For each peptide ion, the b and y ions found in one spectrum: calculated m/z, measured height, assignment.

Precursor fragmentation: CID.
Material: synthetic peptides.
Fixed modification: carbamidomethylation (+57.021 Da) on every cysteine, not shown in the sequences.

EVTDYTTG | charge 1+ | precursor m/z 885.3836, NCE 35
330.166	2	b3
441.198	5	y4
445.193	10	b4
556.225	9	y5
608.256	73	b5
657.273	22	y6
709.304	100	b6
756.341	11	y7
810.352	81	b7

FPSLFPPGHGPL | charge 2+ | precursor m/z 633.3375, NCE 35
229.155	3	y2
245.128	3	b2
286.176	3	y3
332.160	3	b3
337.685	2	y7^2+
411.219	3	y8^2+
423.235	2	y4
445.245	11	b4
480.257	2	y5
490.753	2	b9^2+
511.277	4	y10^2+
519.264	5	b10^2+
559.803	13	y11^2+
567.790	7	b11^2+
577.309	37	y6
592.313	32	b5
674.362	100	y7
689.366	3	b6
821.430	26	y8
843.440	2	b8
934.515	4	y9
980.499	8	b9
1021.547	10	y10
1037.520	6	b10

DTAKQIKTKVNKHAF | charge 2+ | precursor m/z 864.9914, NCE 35
374.182	12	y3
416.214	2	b4
502.277	3	y4
544.273	6	b5
616.320	6	y5
657.357	12	b6
678.404	9	b12^2+
715.389	5	y6
721.436	7	y12^2+
746.933	16	b13^2+
756.954	6	y13^2+
782.452	100	b14^2+
785.452	5	b7
807.478	45	y14^2+
843.484	11	y7
886.499	3	b8
944.531	17	y8
1014.594	8	b9
1072.626	16	y9
1113.663	9	b10
1185.710	13	y10
1227.706	8	b11
1313.769	5	y11
1355.801	28	b12

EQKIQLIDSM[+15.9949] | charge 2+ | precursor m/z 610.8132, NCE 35
253.085	11	y2
314.177	1	b5^2+
368.112	51	y3
386.203	1	b3
481.196	30	y4
482.263	7	y8^2+
499.287	6	b4
546.292	2	y9^2+
594.280	22	y5
627.346	6	b5
722.339	36	y6
740.430	7	b6
835.423	100	y7
853.514	27	b7
963.518	5	y8
968.541	9	b8
1055.573	3	b9

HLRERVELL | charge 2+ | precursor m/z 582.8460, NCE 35
245.186	6	y2
251.150	15	b2
346.701	22	b5^2+
374.229	3	y3
379.724	10	y6^2+
396.235	13	b6^2+
407.251	4	b3
457.775	7	y7^2+
460.757	100	b7^2+
473.297	2	y4
514.317	18	y8^2+
517.299	64	b8^2+
536.294	25	b4
629.398	25	y5
692.395	3	b5
758.441	18	y6
914.542	3	y7
1027.626	1	y8

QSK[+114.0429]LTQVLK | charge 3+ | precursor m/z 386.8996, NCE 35
130.602	7	y2^2+
147.113	17	y1
216.098	3	b2
229.622	4	b3^2+
244.166	11	y4^2+
260.197	19	y2
286.164	23	b4^2+
294.689	34	y5^2+
336.687	17	b5^2+
351.231	5	y6^2+
359.265	59	y3
400.717	5	b6^2+
450.251	9	b7^2+
458.236	9	b3
472.300	9	y7^2+
487.324	73	y4
506.793	10	b8^2+
515.816	6	y8^2+
571.320	100	b4
588.372	57	y5
672.367	1	b5
701.456	4	y6

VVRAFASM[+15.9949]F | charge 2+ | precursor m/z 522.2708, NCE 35
166.086	8	y1
199.144	5	b2
213.645	85	b4^2+
313.122	31	y2
322.698	1	b6^2+
355.245	25	b3
366.214	5	b7^2+
400.154	38	y3
423.202	5	y7^2+
426.282	41	b4
439.731	100	b8^2+
471.191	40	y4
472.737	8	y8^2+
573.351	45	b5
618.259	7	y5
644.388	68	b6
689.296	28	y6
731.420	53	b7
845.397	24	y7
878.455	46	b8
944.466	1	y8

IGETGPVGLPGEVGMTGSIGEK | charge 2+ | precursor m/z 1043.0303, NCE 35
446.261	1	y4
533.293	1	y5
590.314	3	y6
631.308	2	y13^2+
654.346	3	b7
687.850	1	y14^2+
691.362	4	y7
711.367	4	b8
765.895	2	y16^2+
814.422	5	y17^2+
822.403	3	y8
824.451	17	b9
842.932	9	y18^2+
879.424	13	y9
893.456	9	y19^2+
921.504	4	b10
957.977	5	y20^2+
978.525	23	b11
986.488	2	y21^2+
1107.568	3	b12
1164.557	4	y12
1206.636	7	b13
1261.609	100	y13
1263.658	4	b14
1374.693	5	y14
1394.698	2	b15
1431.715	25	y15
1495.746	2	b16
1627.836	4	y17
1684.857	1	y18
1752.884	3	b19
1938.948	1	b21

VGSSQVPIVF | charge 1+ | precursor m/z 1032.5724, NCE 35
459.220	3	b5
475.292	30	y4
558.288	36	b6
574.360	6	y5
655.341	2	b7
702.419	2	y6
768.425	32	b8
867.493	100	b9

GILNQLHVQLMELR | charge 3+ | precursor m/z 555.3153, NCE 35
171.113	4	b2
284.197	5	b3
288.203	4	y2
398.240	2	b4
417.246	2	y3
444.752	3	y7^2+
502.288	6	b9^2+
513.282	21	y8^2+
526.298	7	b5
548.286	4	y4
569.824	20	y9^2+
624.350	2	b11^2+
633.853	8	y10^2+
639.382	3	b6
661.370	6	y5
688.871	4	b12^2+
690.874	49	y11^2+
747.417	100	y12^2+
776.441	2	b7
789.429	2	y6
888.497	1	y7